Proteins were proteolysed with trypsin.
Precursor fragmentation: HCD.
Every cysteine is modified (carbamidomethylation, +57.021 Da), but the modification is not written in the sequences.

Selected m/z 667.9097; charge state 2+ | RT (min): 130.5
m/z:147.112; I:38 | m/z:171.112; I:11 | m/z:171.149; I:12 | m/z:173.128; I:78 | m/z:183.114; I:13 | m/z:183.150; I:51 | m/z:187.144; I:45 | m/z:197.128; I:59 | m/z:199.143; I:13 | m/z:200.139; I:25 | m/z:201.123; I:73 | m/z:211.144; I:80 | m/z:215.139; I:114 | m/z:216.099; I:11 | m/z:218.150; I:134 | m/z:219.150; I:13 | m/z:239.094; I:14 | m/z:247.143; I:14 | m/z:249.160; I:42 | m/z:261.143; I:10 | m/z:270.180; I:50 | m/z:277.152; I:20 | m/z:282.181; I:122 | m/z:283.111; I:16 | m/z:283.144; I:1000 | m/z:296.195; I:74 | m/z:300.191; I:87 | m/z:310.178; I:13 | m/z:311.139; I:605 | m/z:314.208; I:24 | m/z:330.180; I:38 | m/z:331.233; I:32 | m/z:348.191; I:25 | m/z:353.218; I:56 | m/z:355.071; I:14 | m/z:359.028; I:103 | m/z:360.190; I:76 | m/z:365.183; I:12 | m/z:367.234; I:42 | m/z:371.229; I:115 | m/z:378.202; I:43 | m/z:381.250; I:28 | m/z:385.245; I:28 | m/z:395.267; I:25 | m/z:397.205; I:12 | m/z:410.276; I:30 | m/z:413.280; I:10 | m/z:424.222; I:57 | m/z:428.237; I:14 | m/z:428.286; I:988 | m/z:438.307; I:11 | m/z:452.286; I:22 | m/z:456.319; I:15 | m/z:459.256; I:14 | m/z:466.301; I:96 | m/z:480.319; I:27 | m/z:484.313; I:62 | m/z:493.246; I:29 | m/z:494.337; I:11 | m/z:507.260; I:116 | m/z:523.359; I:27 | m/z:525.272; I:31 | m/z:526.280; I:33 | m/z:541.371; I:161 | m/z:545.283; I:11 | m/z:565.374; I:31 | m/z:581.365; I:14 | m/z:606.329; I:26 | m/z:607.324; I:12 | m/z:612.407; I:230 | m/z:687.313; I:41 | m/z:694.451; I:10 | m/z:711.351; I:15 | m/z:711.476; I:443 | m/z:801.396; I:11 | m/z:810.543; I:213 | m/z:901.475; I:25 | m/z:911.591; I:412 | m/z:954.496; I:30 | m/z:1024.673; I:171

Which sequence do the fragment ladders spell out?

The precursor at m/z 667.9097, charge 2+, has a neutral mass of 1333.805 Da.

Here is the y series, read from the C-terminus and starting from water plus a proton (19.018):
y1 147.112: +128.094 = K
y2 218.150: +71.038 = A
y3 331.233: +113.083 = L/I
y4 428.286: +97.053 = P
y5 541.371: +113.085 = L/I
y6 612.407: +71.036 = A
y7 711.476: +99.069 = V
y8 810.543: +99.067 = V
y9 911.591: +101.048 = T
y10 1024.673: +113.082 = L/I
What is left from the last y ion to MH+: 310.14 = a gap (could be F + Y, in either order)

b series read N-terminus first; origin at a proton (1.007):
b2 311.139: +310.132 = a gap (could be F + Y, in either order)
b3 424.222: +113.083 = L/I
b4 525.272: +101.050 = T

What the steps support is <310.132>LTVVALPLAK; they leave the rest open. I and L are not distinguished.

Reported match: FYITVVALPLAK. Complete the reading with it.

FY accounts for the 310.132 gap (calc. 310.132).
Its calculated mass is 1333.801 Da, and the precursor gives 1333.805.

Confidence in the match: 0.99
Peak identities: 147.112 is y1, 171.112 is int VA, 171.149 is int VV-CO, 183.150 is int LP-CO, 187.144 is int IT-CO, 197.128 is int IT-H2O, 199.143 is int VV, 200.139 is y2-H2O, 201.123 is y2-NH3, 211.144 is int LP, 215.139 is int IT, 218.150 is y2, 219.150 is y2 iso1, 249.160 is int YI-CO, 270.180 is int VVA, 277.152 is int YI, 282.181 is int ALP, 283.144 is a2, 300.191 is int TVV, 311.139 is b2, 314.208 is y3-NH3, 331.233 is y3, 360.190 is int YIT-H2O, 371.229 is int TVVA, 378.202 is int YIT, 381.250 is int VALP, 395.267 is int ALPL, 410.276 is y4-H2O, 424.222 is b3, 428.286 is y4, 507.260 is b4-H2O, 525.272 is b4, 541.371 is y5, 606.329 is b5-H2O, 612.407 is y6, 694.451 is y7-NH3, 711.476 is y7, 810.543 is y8, 911.591 is y9, 1024.673 is y10